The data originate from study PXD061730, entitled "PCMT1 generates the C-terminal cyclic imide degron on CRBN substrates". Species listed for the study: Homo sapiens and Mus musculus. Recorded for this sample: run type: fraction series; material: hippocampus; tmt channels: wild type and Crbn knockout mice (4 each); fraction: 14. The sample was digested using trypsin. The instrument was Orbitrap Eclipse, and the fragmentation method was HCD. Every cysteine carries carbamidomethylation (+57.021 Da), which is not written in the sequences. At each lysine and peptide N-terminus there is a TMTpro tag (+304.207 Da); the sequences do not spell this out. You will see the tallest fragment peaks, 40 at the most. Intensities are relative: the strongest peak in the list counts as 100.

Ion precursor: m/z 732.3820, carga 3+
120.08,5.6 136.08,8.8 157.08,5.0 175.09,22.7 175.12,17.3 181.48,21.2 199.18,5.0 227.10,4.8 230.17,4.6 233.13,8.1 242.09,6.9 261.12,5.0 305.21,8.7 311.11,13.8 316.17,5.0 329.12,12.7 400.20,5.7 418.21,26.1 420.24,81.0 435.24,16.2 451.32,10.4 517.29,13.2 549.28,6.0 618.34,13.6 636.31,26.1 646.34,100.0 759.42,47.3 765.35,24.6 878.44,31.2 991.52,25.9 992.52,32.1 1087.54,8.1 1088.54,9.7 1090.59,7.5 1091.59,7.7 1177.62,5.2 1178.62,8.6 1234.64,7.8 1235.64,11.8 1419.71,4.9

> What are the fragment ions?
175.12 y1 +R
435.24 y3 +PY
549.28 y4 +N
636.31 y5 +S
765.35 y6 +E
878.44 y7 +L
991.52 y8 +L
1090.59 y9 +V
1177.62 y10 +S
1234.64 y11 +G
420.24 b1 +D
517.29 b2 +P
646.34 b3 +E
759.42 b4 +L
418.21 y3-NH3
1087.54 b7-H2O
618.34 a3
227.10 PE internal
233.13 PY-CO internal
261.12 PY internal
316.17 LW[+15.9949] internal
136.08 imm(Y)
305.21 cleaved tag
992.52 y8+i
1088.54 b7-H2O+i
1091.59 y9+i

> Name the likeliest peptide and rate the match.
{"DPELW[+15.9949]GSVLLESNPYR": "fairly high"}

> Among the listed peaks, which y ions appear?
y1, y3, y4, y5, y6, y7, y8, y9, y10 and y11.

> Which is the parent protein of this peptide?
Clathrin heavy chain 1 (CLTC, Q00610, Homo sapiens), residues 952 to 967; number of other genes with the same peptide: 2.

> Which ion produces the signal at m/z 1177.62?
The peak at m/z 1177.62 is the ion y10, which here means the last 10 residues (SVLLESNPYR), charge 1+.

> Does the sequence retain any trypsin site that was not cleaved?
Missed sites: 0.